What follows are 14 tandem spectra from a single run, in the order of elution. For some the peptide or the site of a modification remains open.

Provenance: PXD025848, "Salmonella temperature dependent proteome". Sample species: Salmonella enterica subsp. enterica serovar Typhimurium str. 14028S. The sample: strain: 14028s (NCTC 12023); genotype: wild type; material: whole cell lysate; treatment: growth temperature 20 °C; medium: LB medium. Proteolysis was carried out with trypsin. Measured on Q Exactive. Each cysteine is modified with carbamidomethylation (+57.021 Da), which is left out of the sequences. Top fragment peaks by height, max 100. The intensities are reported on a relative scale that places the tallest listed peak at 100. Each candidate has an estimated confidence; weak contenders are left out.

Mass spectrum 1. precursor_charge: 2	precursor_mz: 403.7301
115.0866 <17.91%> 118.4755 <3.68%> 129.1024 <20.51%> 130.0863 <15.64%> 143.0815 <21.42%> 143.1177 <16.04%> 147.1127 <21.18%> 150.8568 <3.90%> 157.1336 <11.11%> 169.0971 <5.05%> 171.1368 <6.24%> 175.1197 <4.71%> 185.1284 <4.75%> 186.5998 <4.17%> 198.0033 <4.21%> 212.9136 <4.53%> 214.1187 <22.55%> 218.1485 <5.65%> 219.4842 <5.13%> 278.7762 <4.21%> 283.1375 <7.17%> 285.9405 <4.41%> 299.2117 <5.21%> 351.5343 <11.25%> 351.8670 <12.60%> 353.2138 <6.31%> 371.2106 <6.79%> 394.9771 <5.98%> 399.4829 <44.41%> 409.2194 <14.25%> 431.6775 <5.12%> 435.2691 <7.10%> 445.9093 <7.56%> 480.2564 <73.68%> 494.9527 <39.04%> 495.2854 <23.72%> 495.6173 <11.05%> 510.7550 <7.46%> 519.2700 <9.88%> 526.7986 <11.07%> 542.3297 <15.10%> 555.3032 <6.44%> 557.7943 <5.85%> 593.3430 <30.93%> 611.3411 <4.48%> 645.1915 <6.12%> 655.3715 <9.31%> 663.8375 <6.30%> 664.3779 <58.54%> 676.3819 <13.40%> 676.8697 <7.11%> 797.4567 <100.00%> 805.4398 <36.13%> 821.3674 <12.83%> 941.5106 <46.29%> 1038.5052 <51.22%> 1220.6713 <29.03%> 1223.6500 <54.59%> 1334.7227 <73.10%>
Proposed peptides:
1) AAAIAYAR: 0.98
Ion assignments: 115.0866 a2, 143.0815 b2, 175.1197 y1, 214.1187 b3, 409.2194 y3, 480.2564 y4, 593.3430 y5, 664.3779 y6

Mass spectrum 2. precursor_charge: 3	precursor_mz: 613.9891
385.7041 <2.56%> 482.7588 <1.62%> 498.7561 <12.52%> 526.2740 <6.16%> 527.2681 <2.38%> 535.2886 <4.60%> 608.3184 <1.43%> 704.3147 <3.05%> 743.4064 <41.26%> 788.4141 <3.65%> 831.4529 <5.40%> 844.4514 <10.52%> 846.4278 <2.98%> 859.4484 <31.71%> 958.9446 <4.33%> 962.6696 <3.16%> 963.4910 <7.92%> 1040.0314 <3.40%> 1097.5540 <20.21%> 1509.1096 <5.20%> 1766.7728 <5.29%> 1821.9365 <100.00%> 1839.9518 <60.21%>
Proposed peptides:
1) IRTQMSAAHTPEQITR: 0.90
Ion assignments: 385.7041 b7-H2O++, 498.7561 b9++, 608.3184 prec-NH3+++, 743.4064 y6, 788.4141 b7, 831.4529 a8, 844.4514 y7, 859.4484 b8, 1097.5540 b10, 1839.9518 prec

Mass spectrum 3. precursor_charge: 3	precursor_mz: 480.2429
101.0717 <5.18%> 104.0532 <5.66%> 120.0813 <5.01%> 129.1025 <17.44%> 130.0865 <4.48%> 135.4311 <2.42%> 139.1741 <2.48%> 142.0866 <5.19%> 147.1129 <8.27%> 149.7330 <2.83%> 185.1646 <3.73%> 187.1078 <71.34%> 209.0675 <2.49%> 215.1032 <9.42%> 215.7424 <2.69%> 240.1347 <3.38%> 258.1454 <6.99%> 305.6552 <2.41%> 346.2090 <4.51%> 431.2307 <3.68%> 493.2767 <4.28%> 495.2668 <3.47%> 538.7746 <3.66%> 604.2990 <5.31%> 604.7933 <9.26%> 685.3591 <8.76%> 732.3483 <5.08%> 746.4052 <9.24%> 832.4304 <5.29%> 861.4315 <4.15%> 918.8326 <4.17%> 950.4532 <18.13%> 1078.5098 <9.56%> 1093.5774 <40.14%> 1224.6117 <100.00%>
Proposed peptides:
1) DVMSQRQTFAQK: 0.90
Ion assignments: 101.0717 imm. Q, 104.0532 imm. M, 120.0813 imm. F, 129.1025 y1-H2O, 130.0865 y1-NH3, 147.1129 y1, 187.1078 a2, 215.1032 b2, 258.1454 y2-NH3, 346.2090 y3, 431.2307 y7-NH3++, 493.2767 y4, 495.2668 y8-NH3++, 538.7746 y9-NH3++, 604.2990 y10-NH3++, 1093.5774 y9, 1224.6117 y10

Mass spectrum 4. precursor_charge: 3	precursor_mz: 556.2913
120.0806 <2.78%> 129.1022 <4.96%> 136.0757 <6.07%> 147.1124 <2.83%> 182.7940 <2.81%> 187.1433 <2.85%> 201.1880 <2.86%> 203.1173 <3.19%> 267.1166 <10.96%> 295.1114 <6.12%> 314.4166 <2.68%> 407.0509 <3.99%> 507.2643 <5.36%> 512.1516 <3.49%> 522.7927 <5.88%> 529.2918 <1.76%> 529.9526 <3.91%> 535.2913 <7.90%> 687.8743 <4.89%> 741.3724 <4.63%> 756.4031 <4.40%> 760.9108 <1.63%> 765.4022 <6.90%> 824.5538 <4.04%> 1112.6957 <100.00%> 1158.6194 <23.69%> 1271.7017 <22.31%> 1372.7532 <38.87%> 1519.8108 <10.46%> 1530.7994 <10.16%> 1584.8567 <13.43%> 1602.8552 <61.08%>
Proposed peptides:
1) M[Oxidation]FTINAEVRKEQGK: 0.90
Ion assignments: 120.0806 imm. F, 129.1022 y1-H2O, 147.1124 y1, 267.1166 a2, 295.1114 b2, 522.7927 y9++, 1158.6194 y10, 1271.7017 y11, 1372.7532 y12, 1519.8108 y13

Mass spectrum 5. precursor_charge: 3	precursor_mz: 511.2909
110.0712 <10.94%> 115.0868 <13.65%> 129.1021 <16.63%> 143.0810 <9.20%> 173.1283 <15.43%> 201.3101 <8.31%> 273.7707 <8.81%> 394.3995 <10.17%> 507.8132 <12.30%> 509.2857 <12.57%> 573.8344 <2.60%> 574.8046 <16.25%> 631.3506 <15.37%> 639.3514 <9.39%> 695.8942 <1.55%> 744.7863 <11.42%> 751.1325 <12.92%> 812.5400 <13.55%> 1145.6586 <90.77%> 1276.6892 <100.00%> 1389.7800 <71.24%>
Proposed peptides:
1) AALMMGINRGTLRK: 0.90
Ion assignments: 115.0868 a2, 129.1021 y1-H2O, 143.0810 b2, 507.8132 y9++, 1145.6586 y10, 1276.6892 y11, 1389.7800 y12

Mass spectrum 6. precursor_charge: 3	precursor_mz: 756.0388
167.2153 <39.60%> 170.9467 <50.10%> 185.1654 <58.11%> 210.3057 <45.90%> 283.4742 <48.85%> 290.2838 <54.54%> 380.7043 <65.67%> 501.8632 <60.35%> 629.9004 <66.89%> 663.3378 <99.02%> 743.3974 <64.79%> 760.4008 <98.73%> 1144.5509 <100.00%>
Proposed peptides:
1) IVEDSPKEEFFANPSSDRAK: 0.60
2) something unlisted: 0.40
Ion assignments: 185.1654 a2, 380.7043 y7++, 663.3378 y6, 760.4008 y7

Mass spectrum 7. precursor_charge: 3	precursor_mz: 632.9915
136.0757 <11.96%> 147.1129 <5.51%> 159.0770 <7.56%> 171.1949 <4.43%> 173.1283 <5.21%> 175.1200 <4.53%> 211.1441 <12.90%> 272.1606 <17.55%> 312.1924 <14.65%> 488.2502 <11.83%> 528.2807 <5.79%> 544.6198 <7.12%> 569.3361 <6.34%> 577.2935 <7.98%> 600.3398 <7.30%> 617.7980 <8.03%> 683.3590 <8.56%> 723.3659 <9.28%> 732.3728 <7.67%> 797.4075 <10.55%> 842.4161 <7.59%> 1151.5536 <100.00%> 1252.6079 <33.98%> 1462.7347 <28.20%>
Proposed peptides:
1) SAIYPLTPEQNAAAHASR: 0.90
Ion assignments: 136.0757 imm. Y, 159.0770 b2, 175.1200 y1, 211.1441 internal PL, 272.1606 b3, 312.1924 internal PLT, 617.7980 y12-H2O++, 683.3590 y7, 723.3659 y14-NH3++, 797.4075 y8, 1151.5536 y11, 1252.6079 y12, 1462.7347 y14

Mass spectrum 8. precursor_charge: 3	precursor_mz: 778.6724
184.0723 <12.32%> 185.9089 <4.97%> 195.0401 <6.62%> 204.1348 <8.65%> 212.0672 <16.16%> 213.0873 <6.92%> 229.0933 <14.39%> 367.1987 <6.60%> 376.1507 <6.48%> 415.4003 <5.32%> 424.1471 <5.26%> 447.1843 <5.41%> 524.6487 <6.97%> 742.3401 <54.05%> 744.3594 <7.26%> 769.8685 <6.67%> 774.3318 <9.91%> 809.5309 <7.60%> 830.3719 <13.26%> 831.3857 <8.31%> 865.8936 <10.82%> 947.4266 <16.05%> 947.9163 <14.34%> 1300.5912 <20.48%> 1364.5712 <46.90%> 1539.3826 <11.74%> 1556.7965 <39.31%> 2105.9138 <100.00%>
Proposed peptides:
1) NNPDYAIMDERASDPDYYGK: 0.90
Ion assignments: 204.1348 y2, 212.0672 b2-NH3, 213.0873 internal PD, 229.0933 b2, 367.1987 y3, 376.1507 internal PDY, 424.1471 b4-NH3, 742.3401 y6, 830.3719 y14++, 865.8936 y15++, 947.4266 y16++, 1300.5912 y11, 2105.9138 y18

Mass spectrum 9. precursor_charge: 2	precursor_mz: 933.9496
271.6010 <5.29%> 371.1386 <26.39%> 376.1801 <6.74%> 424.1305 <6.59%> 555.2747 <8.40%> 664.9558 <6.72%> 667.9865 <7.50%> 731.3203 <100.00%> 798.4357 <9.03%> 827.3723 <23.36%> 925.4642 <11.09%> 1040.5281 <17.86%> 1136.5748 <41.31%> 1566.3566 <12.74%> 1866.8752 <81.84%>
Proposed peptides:
1) [Gln->pyro-Glu]-QMQVGGKDPLVPEENDK: 0.90
Ion assignments: 371.1386 b3, 376.1801 y3, 731.3203 y6, 827.3723 b8, 925.4642 y8-H2O, 1040.5281 y9, 1136.5748 b11

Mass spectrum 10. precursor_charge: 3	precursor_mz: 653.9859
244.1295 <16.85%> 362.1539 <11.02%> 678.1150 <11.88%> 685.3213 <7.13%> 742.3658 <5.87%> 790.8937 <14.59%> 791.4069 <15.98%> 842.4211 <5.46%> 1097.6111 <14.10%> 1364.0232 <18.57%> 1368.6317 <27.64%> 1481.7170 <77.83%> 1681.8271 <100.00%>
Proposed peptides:
1) MFTVIFGRPGCPYCVR: 0.90
Ion assignments: 362.1539 b3-H2O, 790.8937 y13++, 1368.6317 y11, 1481.7170 y12, 1681.8271 y14

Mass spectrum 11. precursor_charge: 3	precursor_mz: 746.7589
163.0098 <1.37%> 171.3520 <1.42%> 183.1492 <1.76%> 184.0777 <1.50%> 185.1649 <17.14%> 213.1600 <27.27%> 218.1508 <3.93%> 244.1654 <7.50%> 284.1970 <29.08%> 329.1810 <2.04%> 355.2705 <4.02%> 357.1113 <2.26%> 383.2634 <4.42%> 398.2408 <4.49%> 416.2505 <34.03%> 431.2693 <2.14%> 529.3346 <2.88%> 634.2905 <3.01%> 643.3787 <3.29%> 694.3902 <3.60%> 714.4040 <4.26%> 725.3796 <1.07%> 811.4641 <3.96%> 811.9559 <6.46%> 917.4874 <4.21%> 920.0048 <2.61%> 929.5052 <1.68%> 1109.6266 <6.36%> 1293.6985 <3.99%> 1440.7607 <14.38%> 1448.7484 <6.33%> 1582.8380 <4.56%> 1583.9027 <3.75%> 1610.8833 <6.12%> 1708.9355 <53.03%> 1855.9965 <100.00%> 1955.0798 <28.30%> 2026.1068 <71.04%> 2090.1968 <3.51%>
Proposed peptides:
1) VLAVFSENRLPGQLANIPTAK: 0.99
Ion assignments: 185.1649 a2, 213.1600 b2, 218.1508 y2, 284.1970 b3, 355.2705 a4, 383.2634 b4, 398.2408 y4-H2O, 416.2505 y4, 529.3346 y5, 643.3787 y6, 714.4040 y7, 811.4641 y15++, 920.0048 y17-NH3++, 1109.6266 y11, 1708.9355 y16, 1855.9965 y17, 1955.0798 y18, 2026.1068 y19

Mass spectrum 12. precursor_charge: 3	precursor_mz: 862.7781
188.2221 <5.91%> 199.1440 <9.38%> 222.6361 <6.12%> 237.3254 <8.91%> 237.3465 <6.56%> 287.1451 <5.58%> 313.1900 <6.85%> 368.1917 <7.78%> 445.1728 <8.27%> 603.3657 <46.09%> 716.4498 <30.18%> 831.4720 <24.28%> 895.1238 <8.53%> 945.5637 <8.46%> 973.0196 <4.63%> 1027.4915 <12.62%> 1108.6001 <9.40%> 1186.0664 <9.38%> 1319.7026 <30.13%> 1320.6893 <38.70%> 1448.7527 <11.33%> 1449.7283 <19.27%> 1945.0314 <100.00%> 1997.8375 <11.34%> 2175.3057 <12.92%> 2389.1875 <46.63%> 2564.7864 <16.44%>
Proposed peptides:
1) VVNDNTPQAAKEPDYLDIPAFLR: 0.90
Ion assignments: 199.1440 b2, 313.1900 b3, 445.1728 internal NDNT, 603.3657 y5, 716.4498 y6, 831.4720 y7, 1186.0664 y21-NH3++, 1319.7026 y11, 1448.7527 y12

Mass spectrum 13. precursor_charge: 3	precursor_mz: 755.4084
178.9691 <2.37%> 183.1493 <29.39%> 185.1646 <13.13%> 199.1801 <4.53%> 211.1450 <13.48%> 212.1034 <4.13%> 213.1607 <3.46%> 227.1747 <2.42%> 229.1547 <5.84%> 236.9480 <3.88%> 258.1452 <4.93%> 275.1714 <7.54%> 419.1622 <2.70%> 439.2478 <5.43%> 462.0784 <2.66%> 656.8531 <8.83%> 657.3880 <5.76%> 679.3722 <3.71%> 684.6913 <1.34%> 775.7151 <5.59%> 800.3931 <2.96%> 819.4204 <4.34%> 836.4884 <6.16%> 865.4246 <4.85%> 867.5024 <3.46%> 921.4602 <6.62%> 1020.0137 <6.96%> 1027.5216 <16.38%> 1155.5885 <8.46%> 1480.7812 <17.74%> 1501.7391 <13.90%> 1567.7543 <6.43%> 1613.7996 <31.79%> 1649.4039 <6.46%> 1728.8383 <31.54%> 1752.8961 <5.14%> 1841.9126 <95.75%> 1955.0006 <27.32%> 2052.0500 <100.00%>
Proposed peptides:
1) VLPIIDWDNRTVYQYLQK: 0.90
Ion assignments: 183.1493 internal LP-CO, 185.1646 a2, 199.1801 internal II-CO, 211.1450 internal LP, 213.1607 b2, 227.1747 internal II, 258.1452 y2-NH3, 275.1714 y2, 656.8531 y10++, 679.3722 y5, 684.6913 y16+++, 921.4602 y14++, 1613.7996 y12, 1728.8383 y13, 1841.9126 y14, 1955.0006 y15, 2052.0500 y16

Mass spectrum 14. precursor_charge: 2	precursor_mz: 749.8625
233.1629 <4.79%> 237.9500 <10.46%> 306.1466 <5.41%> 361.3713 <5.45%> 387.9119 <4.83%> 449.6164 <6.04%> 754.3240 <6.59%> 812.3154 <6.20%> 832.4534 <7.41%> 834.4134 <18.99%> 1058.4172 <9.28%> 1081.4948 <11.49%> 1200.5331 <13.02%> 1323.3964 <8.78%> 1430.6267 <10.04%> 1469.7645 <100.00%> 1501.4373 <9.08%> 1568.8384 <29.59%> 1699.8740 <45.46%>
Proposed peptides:
1) SAFIDMPFTQWR: 0.60
2) something unlisted: 0.40
Ion assignments: 306.1466 b3, 834.4134 y6
Likely co-fragmented peptide: LHNMEELFGEVMVPTEEVVEIRGGQR (4+, m/z 750.37): 754.3240 b6, 1200.5331 b10, 1469.7645 y13, 1568.8384 y14, 1699.8740 y15